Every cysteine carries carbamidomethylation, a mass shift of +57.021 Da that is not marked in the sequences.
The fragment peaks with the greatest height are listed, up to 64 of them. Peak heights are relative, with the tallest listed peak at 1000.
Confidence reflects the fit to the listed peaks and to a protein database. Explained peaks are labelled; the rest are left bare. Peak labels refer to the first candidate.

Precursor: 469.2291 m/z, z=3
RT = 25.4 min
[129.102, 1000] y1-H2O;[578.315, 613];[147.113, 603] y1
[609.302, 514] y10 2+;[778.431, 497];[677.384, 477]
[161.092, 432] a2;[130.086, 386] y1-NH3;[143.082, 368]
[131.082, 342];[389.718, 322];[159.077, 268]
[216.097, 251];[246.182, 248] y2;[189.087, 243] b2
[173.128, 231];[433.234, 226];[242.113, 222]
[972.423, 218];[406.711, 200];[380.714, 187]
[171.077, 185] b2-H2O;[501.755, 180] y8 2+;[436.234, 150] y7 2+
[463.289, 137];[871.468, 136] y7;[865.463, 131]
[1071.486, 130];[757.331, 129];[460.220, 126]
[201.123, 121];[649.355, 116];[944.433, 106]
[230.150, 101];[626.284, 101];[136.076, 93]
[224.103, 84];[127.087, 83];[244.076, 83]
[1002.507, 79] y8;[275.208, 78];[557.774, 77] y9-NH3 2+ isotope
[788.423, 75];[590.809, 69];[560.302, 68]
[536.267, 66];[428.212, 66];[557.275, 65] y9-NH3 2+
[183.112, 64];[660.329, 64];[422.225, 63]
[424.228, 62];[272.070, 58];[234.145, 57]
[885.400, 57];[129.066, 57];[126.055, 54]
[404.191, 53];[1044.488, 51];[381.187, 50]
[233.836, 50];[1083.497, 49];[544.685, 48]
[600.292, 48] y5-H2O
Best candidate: STSQMPRENEVK
Estimated confidence: good, 90%
Formula: C56H96N18O22S | Precursor error: -0.9 ppm | Intensity explained: 38% | Cleavages seen: 5 of 11 | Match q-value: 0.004 | Measured neutral mass: 1404.665 Da

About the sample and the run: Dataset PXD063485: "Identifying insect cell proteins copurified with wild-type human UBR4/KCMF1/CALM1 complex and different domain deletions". Sample source (organism): Trichoplusia ni. Sample conditions: strain: High Five cells; material: purified recombinant human UBR4/KCMF1/CALM1 complex with copurified insect proteins; extract: HisTrap affinity and size-exclusion purification. Protein cleavage by trypsin. Fragment spectra were generated by HCD and measured on Orbitrap Exploris 480.